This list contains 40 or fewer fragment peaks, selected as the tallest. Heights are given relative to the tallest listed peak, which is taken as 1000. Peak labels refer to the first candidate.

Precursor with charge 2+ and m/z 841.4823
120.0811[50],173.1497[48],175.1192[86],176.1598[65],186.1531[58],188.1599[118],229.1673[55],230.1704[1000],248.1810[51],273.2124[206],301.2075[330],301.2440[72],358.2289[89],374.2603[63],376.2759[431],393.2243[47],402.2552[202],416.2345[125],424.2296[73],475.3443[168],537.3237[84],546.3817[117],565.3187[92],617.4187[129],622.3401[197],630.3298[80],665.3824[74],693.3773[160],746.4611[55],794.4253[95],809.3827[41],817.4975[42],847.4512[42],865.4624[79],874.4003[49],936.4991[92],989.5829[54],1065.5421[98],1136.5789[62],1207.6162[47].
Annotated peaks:
y1 +K(tmt)	376.2759
y2 +V	475.3443
y3 +A	546.3817
y4 +A	617.4187
y5 +E	746.4611
y6 +A	817.4975
y8 +TA	989.5829
b1 +(tmt)-A	301.2075
b2 +T	402.2552
b3 +Y	565.3187
b4 +G	622.3401
b5 +A	693.3773
b6 +T	794.4253
b7 +A	865.4624
b8 +A	936.4991
b9 +E	1065.5421
b10 +A	1136.5789
b11 +A	1207.6162
b7-H2O	847.4512
a1	273.2124
a2	374.2603
a3	537.3237
a5	665.3824
intact tag	230.1704
Peptide call: (tmt)-ATYGATAAEAAVK(tmt), probability 0.99
Modifications: a TMT 6/10/11-plex tag on the N-terminus and a TMT 6/10/11-plex tag on K13
Share of listed intensity explained: 78%
Cleavages seen: 12 of 12
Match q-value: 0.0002
Protein: Uncharacterized protein (EHUX00137_LOCUS47253, A0A7S3U084)
Organism: Emiliania huxleyi
Precursor neutral mass: 1680.950 Da

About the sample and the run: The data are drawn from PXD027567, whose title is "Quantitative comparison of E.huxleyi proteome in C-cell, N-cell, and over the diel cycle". The sample was sourced from Emiliania huxleyi. The proteins underwent trypsin digestion. Acquisition details: instrument Q Exactive HF, fragmentation HCD.